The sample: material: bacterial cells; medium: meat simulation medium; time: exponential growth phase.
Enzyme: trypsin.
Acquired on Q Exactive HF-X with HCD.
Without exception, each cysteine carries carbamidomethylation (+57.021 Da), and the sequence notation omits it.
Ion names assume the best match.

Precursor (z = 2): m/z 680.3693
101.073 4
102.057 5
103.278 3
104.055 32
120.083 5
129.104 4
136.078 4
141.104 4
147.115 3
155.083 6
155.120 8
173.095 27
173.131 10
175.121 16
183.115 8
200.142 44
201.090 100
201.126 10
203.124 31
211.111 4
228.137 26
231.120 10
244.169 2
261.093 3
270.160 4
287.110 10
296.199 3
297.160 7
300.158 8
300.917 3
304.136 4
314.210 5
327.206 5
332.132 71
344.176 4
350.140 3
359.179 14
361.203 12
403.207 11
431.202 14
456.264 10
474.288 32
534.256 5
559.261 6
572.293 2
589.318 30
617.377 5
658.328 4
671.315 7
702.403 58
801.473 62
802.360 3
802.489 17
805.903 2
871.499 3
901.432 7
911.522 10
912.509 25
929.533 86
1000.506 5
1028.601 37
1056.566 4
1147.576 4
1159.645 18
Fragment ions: {"immonium Q": 101.07, "immonium E": 102.06, "immonium M": 104.06, "a(2)": 173.10, "y(1)": 175.12, "b(2)": 201.09, "internal-MV-CO": 203.12, "internal-MV": 231.12, "internal-EM": 261.09, "a(3)": 304.14, "internal-VQV": 327.21, "b(3)": 332.13, "y(2)-NH3": 344.18, "internal-MVQ": 359.18, "y(2)": 361.20, "a(4)": 403.21, "b(4)": 431.20, "y(7)-H2O^2": 456.26, "y(3)": 474.29, "b(5)": 559.26, "y(4)-NH3": 572.29, "y(4)": 589.32, "b(6)": 658.33, "y(5)": 702.40, "y(6)": 801.47, "y(7)-H2O": 911.52, "y(7)-NH3": 912.51, "y(7)": 929.53, "y(8)": 1028.60, "y(9)": 1159.65}
ID: AEMVQVIDLWR, secure, 99%
Formula: C61H98N16O17S
Calculated mass: 1358.7017 Da
Bonds covered: 9 of 10
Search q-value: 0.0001
From protein: Uncharacterized protein (CKN69_11225, A0A2R8A1H3)
Species: Carnobacterium divergens
Measured neutral mass: 1358.724 Da
Stretches of unproven order: A1-E2
Apparently also in the isolation window: NISILADYFVVMHGNSEK, charge 3, m/z 679.68; its peaks: y(1) 147.12, b(2) 228.14, y(5) 534.26, y(6) 671.32, y(7) 802.36, y(8) 901.43, y(9) 1000.51, y(10) 1147.58